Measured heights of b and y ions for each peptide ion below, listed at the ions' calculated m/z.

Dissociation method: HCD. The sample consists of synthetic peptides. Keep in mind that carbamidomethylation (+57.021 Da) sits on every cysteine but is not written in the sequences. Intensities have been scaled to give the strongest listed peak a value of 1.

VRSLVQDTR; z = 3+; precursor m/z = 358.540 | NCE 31
172.11 / 0.02 <b_3++>;
175.12 / 0.17 <y_1>;
256.18 / 0.06 <b_2>;
276.17 / 1.00 <y_2>;
343.21 / 0.28 <b_3>;
391.19 / 0.18 <y_3>;
456.29 / 0.77 <b_4>;
519.25 / 0.32 <y_4>;
555.36 / 0.18 <b_5>;
618.32 / 0.02 <y_5>

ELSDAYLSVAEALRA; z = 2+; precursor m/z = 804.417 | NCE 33
243.13 / 0.15 <b_2>;
246.16 / 0.09 <y_2>;
330.17 / 0.02 <b_3>;
359.24 / 0.05 <y_3>;
430.28 / 0.17 <y_4>;
445.19 / 0.05 <b_4>;
516.23 / 0.10 <b_5>;
559.32 / 0.16 <y_5>;
630.36 / 0.42 <y_6>;
679.29 / 0.08 <b_6>;
729.43 / 0.26 <y_7>;
792.38 / 0.02 <b_7>;
816.46 / 1.00 <y_8>;
929.54 / 0.77 <y_9>;
1092.60 / 0.54 <y_10>;
1163.64 / 0.17 <y_11>;
1278.67 / 0.13 <y_12>;
1365.70 / 0.26 <y_13>

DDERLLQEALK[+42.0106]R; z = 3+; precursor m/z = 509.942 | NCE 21
175.12 / 0.08 <y_1>;
229.66 / 0.07 <y_3++>;
231.06 / 0.16 <b_2>;
265.18 / 0.14 <y_4++>;
315.15 / 0.05 <b_5++>;
329.70 / 0.05 <y_5++>;
345.22 / 0.25 <y_2>;
360.10 / 0.02 <b_3>;
371.69 / 0.24 <b_6++>;
393.73 / 0.24 <y_6++>;
435.72 / 0.59 <b_7++>;
450.27 / 0.06 <y_7++>;
458.31 / 0.76 <y_3>;
500.24 / 0.64 <b_8++>;
516.20 / 0.06 <b_4>;
529.35 / 0.72 <y_4>;
535.76 / 0.27 <b_9++>;
584.86 / 0.10 <y_9++>;
592.30 / 0.03 <b_10++>;
629.29 / 0.38 <b_5>;
649.38 / 0.37 <y_10++>;
658.39 / 1.00 <y_5>;
677.35 / 0.01 <b_11++>;
706.90 / 0.04 <y_11++>;
742.37 / 0.63 <b_6>;
786.45 / 0.31 <y_6>;
870.43 / 0.23 <b_7>;
899.53 / 0.02 <y_7>;
999.47 / 0.11 <b_8>;
1070.51 / 0.07 <b_9>

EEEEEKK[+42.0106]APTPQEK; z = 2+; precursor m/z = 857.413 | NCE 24
388.14 / 0.07 <b_3>;
501.27 / 1.00 <y_4>;
599.33 / 0.14 <y_10++>;
663.85 / 0.08 <y_11++>;
699.37 / 0.86 <y_6>;
728.37 / 0.43 <y_12++>;
770.40 / 0.91 <y_7>;
774.32 / 0.15 <b_6>;
784.36 / 0.11 <b_13++>;
792.89 / 0.23 <y_13++>;
940.51 / 0.44 <y_8>;
944.42 / 0.42 <b_7>;
1015.46 / 0.65 <b_8>;
1068.60 / 0.26 <y_9>;
1197.65 / 0.13 <y_10>;
1213.56 / 0.60 <b_10>

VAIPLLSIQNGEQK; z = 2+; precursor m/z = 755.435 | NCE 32
147.11 / 0.06 <y_1>;
171.11 / 0.57 <b_2>;
275.17 / 0.09 <y_2>;
284.20 / 0.13 <b_3>;
381.25 / 0.10 <b_4>;
404.21 / 0.02 <y_3>;
461.24 / 0.12 <y_4>;
494.33 / 0.15 <b_5>;
508.77 / 0.03 <y_9++>;
565.31 / 0.02 <y_10++>;
575.28 / 0.24 <y_5>;
607.42 / 0.03 <b_6>;
613.84 / 0.84 <y_11++>;
670.38 / 0.09 <y_12++>;
703.34 / 0.32 <y_6>;
816.42 / 0.25 <y_7>;
903.45 / 0.91 <y_8>;
1016.54 / 0.80 <y_9>;
1129.62 / 0.22 <y_10>;
1226.67 / 1.00 <y_11>;
1339.76 / 0.02 <y_12>

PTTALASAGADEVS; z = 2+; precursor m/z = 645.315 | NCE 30
199.11 / 0.16 <b_2>;
300.16 / 0.17 <b_3>;
371.19 / 0.59 <b_4>;
484.28 / 0.64 <b_5>;
555.31 / 1.00 <b_6>;
577.25 / 0.03 <y_6>;
642.35 / 0.33 <b_7>;
648.28 / 0.06 <y_7>;
713.38 / 0.22 <b_8>;
735.32 / 0.07 <y_8>;
770.40 / 0.13 <b_9>;
806.35 / 0.03 <y_9>

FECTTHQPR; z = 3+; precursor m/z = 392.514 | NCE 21
269.15 / 0.03 <y_4++>;
272.17 / 0.10 <y_2>;
277.12 / 0.15 <b_2>;
319.67 / 0.03 <y_5++>;
370.20 / 0.07 <y_6++>;
388.66 / 0.02 <b_6++>;
400.23 / 0.09 <y_3>;
437.15 / 0.01 <b_3>;
450.21 / 1.00 <y_7++>;
514.73 / 0.53 <y_8++>;
537.29 / 0.06 <y_4>;
638.34 / 0.05 <y_5>;
739.38 / 0.02 <y_6>

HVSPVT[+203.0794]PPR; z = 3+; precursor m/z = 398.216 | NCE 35
175.12 / 0.18 <y_1>;
185.12 / 0.01 <y_3++>;
237.13 / 1.00 <b_2>;
272.17 / 0.12 <y_2>;
324.17 / 0.20 <b_3>;
369.22 / 0.39 <y_3>;
421.22 / 0.01 <b_4>;
435.24 / 0.02 <y_6++>;
520.29 / 0.05 <b_5>;
673.35 / 0.02 <y_4>

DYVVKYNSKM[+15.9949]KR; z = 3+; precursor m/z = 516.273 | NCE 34
175.12 / 0.22 <y_1>;
279.10 / 0.97 <b_2>;
289.68 / 0.02 <y_4++>;
303.21 / 0.04 <y_2>;
333.19 / 0.05 <y_5++>;
378.17 / 0.21 <b_3>;
390.21 / 0.04 <y_6++>;
450.25 / 0.08 <y_3>;
471.74 / 0.30 <y_7++>;
477.23 / 0.02 <b_4>;
535.79 / 0.71 <y_8++>;
578.34 / 0.03 <y_4>;
585.33 / 1.00 <y_9++>;
634.86 / 0.77 <y_10++>;
665.38 / 0.05 <y_5>;
716.39 / 0.03 <y_11++>;
779.42 / 0.07 <y_6>;
942.48 / 0.11 <y_7>;
1070.58 / 0.02 <y_8>

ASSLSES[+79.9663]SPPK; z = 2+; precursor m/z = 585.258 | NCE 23
147.11 / 0.13 <y_1>;
159.08 / 0.15 <b_2>;
244.17 / 0.16 <y_2>;
246.11 / 0.09 <b_3>;
341.22 / 0.22 <y_3>;
359.19 / 0.12 <b_4>;
506.22 / 0.36 <y_9++>;
549.74 / 0.13 <y_10++>;
595.25 / 0.21 <y_5>;
724.29 / 0.18 <y_6>;
811.32 / 1.00 <y_7>;
924.41 / 0.22 <y_8>;
1011.44 / 0.22 <y_9>

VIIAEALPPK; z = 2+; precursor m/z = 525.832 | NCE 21
147.11 / 0.01 <y_1>;
213.16 / 0.59 <b_2>;
244.17 / 0.02 <y_2>;
326.24 / 0.11 <b_3>;
341.22 / 0.41 <y_3>;
397.28 / 0.04 <b_4>;
419.76 / 0.21 <y_8++>;
454.30 / 0.04 <y_4>;
476.30 / 0.04 <y_9++>;
525.34 / 0.03 <y_5>;
526.32 / 0.11 <b_5>;
597.36 / 0.11 <b_6>;
654.38 / 0.12 <y_6>;
710.44 / 0.15 <b_7>;
725.42 / 0.32 <y_7>;
838.50 / 1.00 <y_8>;
951.59 / 0.04 <y_9>

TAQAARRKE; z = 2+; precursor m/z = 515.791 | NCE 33
148.06 / 0.03 <y_1>;
173.09 / 0.10 <b_2>;
276.16 / 0.04 <y_2>;
301.15 / 0.04 <b_3>;
365.72 / 0.02 <y_6++>;
372.19 / 0.04 <b_4>;
378.22 / 0.06 <b_7++>;
429.75 / 0.05 <y_7++>;
432.26 / 0.04 <y_3>;
442.26 / 1.00 <b_8++>;
465.27 / 0.03 <y_8++>;
599.33 / 0.03 <b_6>;
659.39 / 0.01 <y_5>;
730.43 / 0.01 <y_6>;
755.43 / 0.01 <b_7>;
858.49 / 0.01 <y_7>

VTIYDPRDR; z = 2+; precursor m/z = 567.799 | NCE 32
175.12 / 0.14 <y_1>;
201.12 / 0.10 <b_2>;
272.15 / 1.00 <y_4++>;
290.15 / 0.01 <y_2>;
314.21 / 0.02 <b_3>;
329.67 / 0.02 <y_5++>;
411.20 / 0.04 <y_6++>;
467.74 / 0.09 <y_7++>;
518.26 / 0.14 <y_8++>;
543.30 / 0.26 <y_4>;
592.30 / 0.05 <b_5>;
658.33 / 0.03 <y_5>;
821.39 / 0.06 <y_6>;
934.47 / 0.04 <y_7>;
960.48 / 0.08 <b_8>;
1035.52 / 0.02 <y_8>